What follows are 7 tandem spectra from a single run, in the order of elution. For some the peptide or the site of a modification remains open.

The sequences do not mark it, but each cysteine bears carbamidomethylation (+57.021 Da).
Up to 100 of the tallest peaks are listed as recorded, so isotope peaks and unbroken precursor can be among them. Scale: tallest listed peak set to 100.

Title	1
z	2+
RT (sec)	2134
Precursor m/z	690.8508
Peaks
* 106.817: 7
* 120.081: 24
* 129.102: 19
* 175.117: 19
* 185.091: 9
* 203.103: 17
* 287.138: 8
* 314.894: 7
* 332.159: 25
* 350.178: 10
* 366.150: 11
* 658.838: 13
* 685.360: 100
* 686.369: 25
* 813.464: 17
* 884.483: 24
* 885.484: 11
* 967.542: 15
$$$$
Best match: TTFM[Oxidation]AKPGQVER
Assignment confidence: good, 90%
Share of listed intensity explained: 77% | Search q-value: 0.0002 | Protein match: Large ribosomal subunit protein uL13 (rplM, A0A0H2UNF0) | Position in protein: 4-15
Peak identities: 120.08 immonium F | 175.12 y(1) | 185.09 b(2)-H2O | 203.10 b(2) | 287.14 y(2)-NH3 | 332.16 b(3)-H2O | 685.36 y(6) | 686.37 y(6) isotope | 813.46 y(7) | 884.48 y(8) | 885.48 y(8) isotope

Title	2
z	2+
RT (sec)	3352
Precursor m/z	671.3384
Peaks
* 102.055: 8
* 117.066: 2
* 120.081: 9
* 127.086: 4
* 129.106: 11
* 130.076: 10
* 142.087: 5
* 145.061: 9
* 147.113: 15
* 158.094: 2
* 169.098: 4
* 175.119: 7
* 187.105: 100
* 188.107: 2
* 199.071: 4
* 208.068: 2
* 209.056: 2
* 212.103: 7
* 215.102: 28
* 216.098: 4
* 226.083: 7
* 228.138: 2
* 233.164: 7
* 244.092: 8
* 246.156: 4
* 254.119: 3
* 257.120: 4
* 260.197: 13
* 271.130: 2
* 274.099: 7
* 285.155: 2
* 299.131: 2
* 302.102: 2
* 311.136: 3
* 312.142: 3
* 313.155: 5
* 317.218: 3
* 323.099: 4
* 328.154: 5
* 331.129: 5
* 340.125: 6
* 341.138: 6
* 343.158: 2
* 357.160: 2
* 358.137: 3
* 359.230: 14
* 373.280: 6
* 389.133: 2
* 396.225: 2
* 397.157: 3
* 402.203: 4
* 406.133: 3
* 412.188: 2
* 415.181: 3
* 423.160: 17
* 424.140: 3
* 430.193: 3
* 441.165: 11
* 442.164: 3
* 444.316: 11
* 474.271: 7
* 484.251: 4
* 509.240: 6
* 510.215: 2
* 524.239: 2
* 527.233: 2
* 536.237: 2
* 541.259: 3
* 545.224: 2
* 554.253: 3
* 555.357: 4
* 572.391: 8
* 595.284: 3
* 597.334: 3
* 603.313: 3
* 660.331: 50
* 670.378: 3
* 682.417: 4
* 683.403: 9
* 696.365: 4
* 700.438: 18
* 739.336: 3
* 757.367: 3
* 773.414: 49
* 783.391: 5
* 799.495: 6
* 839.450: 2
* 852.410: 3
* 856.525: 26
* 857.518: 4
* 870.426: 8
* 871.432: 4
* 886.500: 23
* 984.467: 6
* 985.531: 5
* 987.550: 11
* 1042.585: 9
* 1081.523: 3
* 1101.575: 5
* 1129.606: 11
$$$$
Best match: LFPNSSSYEGIK
Assignment confidence: good, 90%
Share of listed intensity explained: 12% | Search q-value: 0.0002 | Protein match: Oligopeptide-binding protein AliB (aliB, P0A4G0) | Position in protein: 274-285
Peak identities: 102.06 immonium E | 120.08 immonium F | 147.11 y(1) | 233.16 a(2) | 260.20 y(2) | 317.22 y(3) | 541.26 y(10)^2+ | 696.37 y(6) | 783.39 y(7) | 852.41 y(8)-H2O | 870.43 y(8) | 871.43 y(8) isotope | 984.47 y(9) | 1081.52 y(10)

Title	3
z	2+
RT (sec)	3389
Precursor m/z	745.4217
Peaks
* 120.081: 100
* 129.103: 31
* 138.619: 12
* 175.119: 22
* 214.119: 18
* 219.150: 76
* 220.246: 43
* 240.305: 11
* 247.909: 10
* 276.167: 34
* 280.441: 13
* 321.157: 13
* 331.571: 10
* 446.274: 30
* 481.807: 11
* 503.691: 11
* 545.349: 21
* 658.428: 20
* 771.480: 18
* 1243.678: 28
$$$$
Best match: FVSGNDVLLVGNKK
Assignment confidence: good, 90%
Share of listed intensity explained: 58% | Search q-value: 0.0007 | Protein match: GTP-binding protein (SP_1749, A0A0H2UR97) | Position in protein: 96-109
Peak identities: 120.08 immonium F | 129.10 y(1)-H2O | 219.15 a(2) | 446.27 y(4) | 545.35 y(5) | 658.43 y(6) | 1243.68 y(12)

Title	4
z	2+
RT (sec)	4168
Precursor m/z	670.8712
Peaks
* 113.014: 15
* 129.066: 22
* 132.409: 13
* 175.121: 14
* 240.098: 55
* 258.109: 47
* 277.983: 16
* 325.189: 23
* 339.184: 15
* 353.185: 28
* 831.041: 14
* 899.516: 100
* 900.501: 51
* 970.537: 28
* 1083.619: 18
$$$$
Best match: EQIAPQLLWSR
Assignment confidence: good, 90%
Share of listed intensity explained: 63% | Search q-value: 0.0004 | Protein match: Cell cycle regulator CcrZ (ccrZ, Q8DQV8) | Position in protein: 47-57
Peak identities: 175.12 y(1) | 240.10 b(2)-H2O | 258.11 b(2) | 353.19 b(3)-H2O | 899.52 y(7) | 970.54 y(8) | 1083.62 y(9)

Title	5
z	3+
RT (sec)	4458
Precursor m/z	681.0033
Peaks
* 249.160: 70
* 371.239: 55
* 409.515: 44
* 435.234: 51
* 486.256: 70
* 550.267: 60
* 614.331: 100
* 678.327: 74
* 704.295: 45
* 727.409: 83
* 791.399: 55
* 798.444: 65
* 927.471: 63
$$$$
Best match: IYGTASEISQEALQDIM[Oxidation]R
Assignment confidence: tentative, 60%
Peak identities: 249.16 a(2) | 371.24 y(3)-CH4SO | 435.23 y(3) | 550.27 y(4) | 678.33 y(5) | 727.41 y(6)-CH4SO | 791.40 y(6) | 798.44 y(7)-CH4SO

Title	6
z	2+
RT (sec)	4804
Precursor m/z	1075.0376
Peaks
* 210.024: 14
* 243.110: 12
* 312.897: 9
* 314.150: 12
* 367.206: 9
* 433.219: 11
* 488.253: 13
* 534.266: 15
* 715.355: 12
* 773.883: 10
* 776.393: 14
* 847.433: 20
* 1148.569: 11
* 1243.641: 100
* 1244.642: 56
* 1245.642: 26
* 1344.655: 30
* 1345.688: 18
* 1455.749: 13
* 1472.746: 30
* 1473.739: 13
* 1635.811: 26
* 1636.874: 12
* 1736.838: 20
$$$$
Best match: VGANATYQTPWLAELTGNSR
Assignment confidence: good, 90%
Share of listed intensity explained: 70% | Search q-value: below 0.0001 | Protein match: Sugar ABC transporter, permease protein (SP_0847, A0A0H2UPL3) | Position in protein: 173-192
Peak identities: 243.11 int. GAN | 433.22 y(4) | 534.27 y(5) | 776.39 y(7) | 847.43 y(8) | 1243.64 y(11) | 1244.64 y(11) isotope | 1245.64 y(11) 2nd isotope | 1455.75 y(13)-NH3 | 1472.75 y(13) | 1473.74 y(13) isotope | 1635.81 y(14) | 1736.84 y(15)

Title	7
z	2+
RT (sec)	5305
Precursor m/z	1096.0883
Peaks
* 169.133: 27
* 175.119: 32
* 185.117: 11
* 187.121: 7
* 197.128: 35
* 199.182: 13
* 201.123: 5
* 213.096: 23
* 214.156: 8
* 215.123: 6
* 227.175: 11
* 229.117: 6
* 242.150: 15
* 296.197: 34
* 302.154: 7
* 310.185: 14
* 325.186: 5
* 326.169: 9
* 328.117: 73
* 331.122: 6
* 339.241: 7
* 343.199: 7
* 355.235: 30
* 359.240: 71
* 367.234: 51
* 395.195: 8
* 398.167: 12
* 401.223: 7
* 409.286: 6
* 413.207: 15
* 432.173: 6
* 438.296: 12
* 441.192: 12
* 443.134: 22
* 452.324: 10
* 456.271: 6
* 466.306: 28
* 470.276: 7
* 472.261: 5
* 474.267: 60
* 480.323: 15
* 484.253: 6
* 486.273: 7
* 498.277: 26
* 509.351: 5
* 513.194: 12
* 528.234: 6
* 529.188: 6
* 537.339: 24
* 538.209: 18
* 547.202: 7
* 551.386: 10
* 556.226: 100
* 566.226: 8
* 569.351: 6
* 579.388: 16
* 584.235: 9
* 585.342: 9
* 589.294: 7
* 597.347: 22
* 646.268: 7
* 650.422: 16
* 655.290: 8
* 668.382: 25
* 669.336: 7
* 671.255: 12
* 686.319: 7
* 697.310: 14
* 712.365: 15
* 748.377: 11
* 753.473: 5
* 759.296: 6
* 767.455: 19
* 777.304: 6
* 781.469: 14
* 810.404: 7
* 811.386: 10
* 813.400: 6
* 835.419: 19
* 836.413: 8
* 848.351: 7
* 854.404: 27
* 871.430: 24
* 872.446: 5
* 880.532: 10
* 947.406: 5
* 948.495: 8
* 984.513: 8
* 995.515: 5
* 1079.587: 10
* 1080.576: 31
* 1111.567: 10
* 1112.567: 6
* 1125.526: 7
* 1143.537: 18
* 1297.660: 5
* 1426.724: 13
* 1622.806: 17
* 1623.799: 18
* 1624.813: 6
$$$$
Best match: IIQLTPDLWYLSGGGLESTK
Assignment confidence: good, 90%
Share of listed intensity explained: 10% | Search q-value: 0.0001 | Protein match: Iron-compound ABC transporter, iron-compound-binding protein (SP_1872, A0A0H2URK5) | Position in protein: 291-310
Peak identities: 199.18 a(2) | 227.18 b(2) | 355.24 b(3) | 748.38 y(8) | 835.42 y(9) | 948.50 y(10) | 1111.57 y(11) | 1112.57 y(11) isotope | 1297.66 y(12) | 1622.81 y(15) | 1623.80 y(15) isotope | 1624.81 y(15) 2nd isotope

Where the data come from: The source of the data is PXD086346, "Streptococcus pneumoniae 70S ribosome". Species of origin: Streptococcus pneumoniae TIGR4. The study checks for ribosomal protein bL27 and its N-terminal processing in purified 70S ribosomes of Streptococcus pneumoniae. Ribosomes from wild-type TIGR4 are compared with those from a TIGR4 mutant lacking the Prp protease, one run each. Sample details: strain: TIGR4; material: purified 70S ribosome; extract: in-gel trypsin digest, three gel slices. Protein digestion was performed with trypsin. Data acquired on Q Exactive HF.